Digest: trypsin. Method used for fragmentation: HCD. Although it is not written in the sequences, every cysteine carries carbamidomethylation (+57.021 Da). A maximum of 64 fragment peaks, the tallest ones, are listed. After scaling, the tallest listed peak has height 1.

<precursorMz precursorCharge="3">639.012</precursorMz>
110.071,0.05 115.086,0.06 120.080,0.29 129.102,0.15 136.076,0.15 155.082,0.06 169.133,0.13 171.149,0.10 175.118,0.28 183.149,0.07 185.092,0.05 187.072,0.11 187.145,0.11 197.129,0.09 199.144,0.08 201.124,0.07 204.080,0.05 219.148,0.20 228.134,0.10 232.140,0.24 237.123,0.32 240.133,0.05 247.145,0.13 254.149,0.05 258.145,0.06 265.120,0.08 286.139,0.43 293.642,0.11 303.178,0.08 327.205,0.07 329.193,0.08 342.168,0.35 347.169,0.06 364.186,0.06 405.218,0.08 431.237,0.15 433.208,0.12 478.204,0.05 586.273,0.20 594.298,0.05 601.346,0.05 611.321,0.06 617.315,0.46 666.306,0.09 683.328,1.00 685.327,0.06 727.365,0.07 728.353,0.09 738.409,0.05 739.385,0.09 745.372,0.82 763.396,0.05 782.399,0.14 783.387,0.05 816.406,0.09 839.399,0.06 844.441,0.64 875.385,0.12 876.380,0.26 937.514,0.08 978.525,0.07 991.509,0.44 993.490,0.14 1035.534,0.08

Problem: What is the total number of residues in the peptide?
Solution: Peptide length = 20 residues.

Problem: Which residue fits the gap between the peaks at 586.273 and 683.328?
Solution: Difference 97.055, in line with proline (P) (residue mass 97.053).

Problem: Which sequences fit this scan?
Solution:
#1 VVQPSVGAAAGPVVPPCPGR	0.99

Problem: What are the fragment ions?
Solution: 171.149 [a2], 175.118 [y1], 199.144 [b2], 228.134 [internal VGA], 232.140 [y2], 254.149 [internal GPV], 293.642 [y5²⁺], 327.205 [b3], 329.193 [y3], 342.168 [y6²⁺], 586.273 [y5], 666.306 [y6-NH3], 683.328 [y6], 738.409 [b8], 782.399 [y7], 937.514 [b11], 978.525 [y9], 1035.534 [y10]